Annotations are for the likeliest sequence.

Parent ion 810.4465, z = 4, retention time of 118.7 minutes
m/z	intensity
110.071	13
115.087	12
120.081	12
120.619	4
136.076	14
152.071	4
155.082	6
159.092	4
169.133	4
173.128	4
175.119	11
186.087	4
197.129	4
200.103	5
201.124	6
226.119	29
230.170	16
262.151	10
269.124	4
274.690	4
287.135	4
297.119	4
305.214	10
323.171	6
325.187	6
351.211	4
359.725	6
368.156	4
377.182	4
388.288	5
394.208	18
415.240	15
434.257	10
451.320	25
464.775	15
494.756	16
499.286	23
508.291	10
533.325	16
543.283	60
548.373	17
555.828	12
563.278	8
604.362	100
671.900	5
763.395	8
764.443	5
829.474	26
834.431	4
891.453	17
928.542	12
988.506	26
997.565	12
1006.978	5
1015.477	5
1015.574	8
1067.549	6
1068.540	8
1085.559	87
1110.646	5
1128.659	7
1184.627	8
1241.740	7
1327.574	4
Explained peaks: 175.119 -> y1, 262.151 -> y2, 563.278 -> y5, 763.395 -> y7, 834.431 -> y8, 891.453 -> y9, 988.506 -> y10, 494.756 -> y10 2+, 1085.559 -> y11, 543.283 -> y11 2+, 1184.627 -> y12, 434.257 -> b1, 533.325 -> b2, 604.362 -> b3, 829.474 -> b5, 928.542 -> b6, 1015.574 -> b7, 1128.659 -> b8, 1241.740 -> b9, 1067.549 -> y11-H2O, 1068.540 -> y11-NH3, 997.565 -> b7-H2O, 1110.646 -> b8-H2O, 155.082 -> internal-PG, 169.133 -> internal-VP-CO, 173.128 -> internal-SL-CO, 186.087 -> internal-QG, 197.129 -> internal-VP, 200.103 -> internal-AQ, 201.124 -> internal-SL, 226.119 -> internal-PQ, 269.124 -> internal-TQG-H2O, 287.135 -> internal-TQG, 323.171 -> internal-PPGA, 325.187 -> internal-PQV, 305.214 -> tag ion
Putative peptide: [+304.2071]-EVAPQVSLLTQGGAAQSLVPPGASLATESR
Match probability: 99%
Modified residues: a TMTpro tag on the N-terminus | Elemental formula: C134[13C]7H237N37[15N]2O47 | Precursor error: +1.2 ppm | Intensity explained: 68% | Backbone bonds with an ion: 17 of 29 | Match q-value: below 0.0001 | Source protein: A-kinase anchor protein 13 (AKAP13, Q12802) | Protein positions: 1000-1029 | Taxon: Homo sapiens | Measured neutral mass: 3237.757 Da | Order not fixed by the main ion series: P4-Q5, T10-L18, S24-L25, A26-E28

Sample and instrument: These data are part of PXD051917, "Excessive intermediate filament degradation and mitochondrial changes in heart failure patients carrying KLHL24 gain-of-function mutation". The sample comes from Homo sapiens. The digestion used trypsin. These are HCD spectra acquired on Orbitrap Exploris 480.